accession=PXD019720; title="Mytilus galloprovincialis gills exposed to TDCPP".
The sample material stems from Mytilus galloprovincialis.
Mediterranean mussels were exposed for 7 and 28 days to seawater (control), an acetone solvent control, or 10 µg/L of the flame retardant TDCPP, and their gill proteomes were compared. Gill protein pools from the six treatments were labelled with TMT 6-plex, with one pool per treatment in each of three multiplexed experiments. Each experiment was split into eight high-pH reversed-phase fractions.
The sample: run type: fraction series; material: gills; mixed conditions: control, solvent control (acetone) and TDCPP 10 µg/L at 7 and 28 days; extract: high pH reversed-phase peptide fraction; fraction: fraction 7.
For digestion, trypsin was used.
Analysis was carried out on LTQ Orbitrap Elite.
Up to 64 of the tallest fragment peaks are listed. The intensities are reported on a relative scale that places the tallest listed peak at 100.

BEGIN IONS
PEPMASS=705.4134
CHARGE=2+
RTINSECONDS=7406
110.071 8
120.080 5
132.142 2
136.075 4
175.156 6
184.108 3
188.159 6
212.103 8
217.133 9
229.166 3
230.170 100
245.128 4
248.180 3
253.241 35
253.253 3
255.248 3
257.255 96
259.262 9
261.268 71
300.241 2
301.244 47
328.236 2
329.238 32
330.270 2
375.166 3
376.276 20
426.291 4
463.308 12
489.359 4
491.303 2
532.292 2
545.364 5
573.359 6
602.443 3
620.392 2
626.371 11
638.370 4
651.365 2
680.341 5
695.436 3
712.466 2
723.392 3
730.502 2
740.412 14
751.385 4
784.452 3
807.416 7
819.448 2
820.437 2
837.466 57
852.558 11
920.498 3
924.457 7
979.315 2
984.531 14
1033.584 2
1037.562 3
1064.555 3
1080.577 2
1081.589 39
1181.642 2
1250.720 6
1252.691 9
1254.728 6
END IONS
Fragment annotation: 376.28 is y1, 463.31 is y2, 626.37 is y3, 740.41 is y4, 837.47 is y5, 984.53 is y6, 1081.59 is y7, 329.24 is b1, 426.29 is b2, 573.36 is b3, 784.45 is b5, 723.39 is y4-17, 820.44 is y5-17, 1064.56 is y7-17, 532.29 is y7-18^2, 301.24 is a1, 545.36 is a3, 375.17 is int PNY, 120.08 is F immonium, 136.08 is Y immonium, 230.17 is cleaved tag
Best hit: [TMT6plex]-VPFPNYSK[TMT6plex]
How sure: very high
PTMs: a TMT 6/10/11-plex tag on the N-terminus and a TMT 6/10/11-plex tag on K8
Calculated monoisotopic mass: 1408.8120 Da
Precursor error: +0.2 ppm
Cleavages seen: 7 of 7
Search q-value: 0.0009
Precursor neutral mass: 1408.812 Da
Residues the ladder does not order: none